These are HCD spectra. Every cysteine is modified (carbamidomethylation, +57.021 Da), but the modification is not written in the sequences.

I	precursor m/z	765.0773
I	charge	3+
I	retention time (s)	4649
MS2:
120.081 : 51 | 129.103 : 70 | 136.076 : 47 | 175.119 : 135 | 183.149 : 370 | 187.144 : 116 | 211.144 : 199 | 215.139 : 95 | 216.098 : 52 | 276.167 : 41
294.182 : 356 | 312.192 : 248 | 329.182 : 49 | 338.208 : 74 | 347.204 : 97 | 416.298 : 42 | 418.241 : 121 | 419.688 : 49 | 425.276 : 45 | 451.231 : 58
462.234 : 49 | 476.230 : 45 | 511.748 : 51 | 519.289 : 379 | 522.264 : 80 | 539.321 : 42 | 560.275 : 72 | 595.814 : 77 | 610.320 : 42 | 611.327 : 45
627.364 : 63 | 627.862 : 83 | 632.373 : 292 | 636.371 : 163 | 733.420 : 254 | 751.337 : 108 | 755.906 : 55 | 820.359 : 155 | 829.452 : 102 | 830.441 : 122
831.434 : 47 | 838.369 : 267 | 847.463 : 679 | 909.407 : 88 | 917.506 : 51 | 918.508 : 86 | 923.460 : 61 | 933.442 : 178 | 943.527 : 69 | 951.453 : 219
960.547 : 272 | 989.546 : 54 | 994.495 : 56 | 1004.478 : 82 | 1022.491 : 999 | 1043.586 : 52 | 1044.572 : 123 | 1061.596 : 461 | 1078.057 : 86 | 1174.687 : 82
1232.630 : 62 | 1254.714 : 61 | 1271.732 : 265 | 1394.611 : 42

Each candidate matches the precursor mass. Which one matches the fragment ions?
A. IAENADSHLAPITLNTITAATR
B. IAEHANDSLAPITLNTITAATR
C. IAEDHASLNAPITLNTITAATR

B.

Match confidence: near certain
Fragment assignments: y1 (175.119); internal PI-CO (183.149); internal IT-CO (187.144); internal PI (211.144); internal IT (215.139); internal NT (216.098); y2 (276.167); internal PIT-H2O (294.182); internal PIT (312.192); internal TLN (329.182); y3 (347.204); y4 (418.241); b8²⁺ (419.688); internal PITL (425.276); b4 (451.231); b9²⁺ (476.230); b10²⁺ (511.748); y5 (519.289); b5 (522.264); internal PITLN (539.321); b11²⁺ (560.275); y12-H2O²⁺ (627.364); y12-NH3²⁺ (627.862); y6 (632.373); y12²⁺ (636.371); y7 (733.420); b7 (751.337); b8-H2O (820.359); y16²⁺ (829.452); y8-NH3 (830.441); b16²⁺ (831.434); b8 (838.369); y8 (847.463); a9 (923.460); b9-H2O (933.442); y9-NH3 (943.527); b9 (951.453); y9 (960.547); a10 (994.495); b10-H2O (1004.478); b10 (1022.491); y10-H2O (1043.586); y10-NH3 (1044.572); y10 (1061.596); y11 (1174.687); b12 (1232.630); y12-NH3 (1254.714); y12 (1271.732)